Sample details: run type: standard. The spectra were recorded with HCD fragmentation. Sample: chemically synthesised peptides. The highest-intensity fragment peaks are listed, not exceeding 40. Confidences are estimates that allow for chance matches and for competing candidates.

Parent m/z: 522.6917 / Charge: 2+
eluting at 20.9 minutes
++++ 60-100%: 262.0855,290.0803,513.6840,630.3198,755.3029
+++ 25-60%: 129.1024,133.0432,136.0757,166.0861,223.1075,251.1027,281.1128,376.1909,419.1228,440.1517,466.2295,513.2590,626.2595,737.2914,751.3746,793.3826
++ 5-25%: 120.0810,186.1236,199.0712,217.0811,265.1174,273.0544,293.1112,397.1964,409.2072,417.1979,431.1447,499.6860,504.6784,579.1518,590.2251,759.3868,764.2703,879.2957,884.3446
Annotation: parent-18^2+ 513.68, y6 755.30, b2 290.08, a2 262.09, y5 626.26, b7^2+ 440.15, y4 466.23, y2 281.11, b3 419.12, y6-18 737.29, y1 166.09, a1 133.04, internal GK 186.12, b7 879.30, imm. F 120.08, y7 884.34, y3 409.21, b4 579.15, b6 764.27, b7-18^2+ 431.14
Candidate: C(+57.02)EEC(+57.02)GKDF (near certain)
Modified residues: carbamidomethylation on C1 and carbamidomethylation on C4; Molecular formula: C41H61N11O17S2; Monoisotopic mass: 1043.3688 Da; Matched intensity: 58%; Measured neutral mass: 1043.369 Da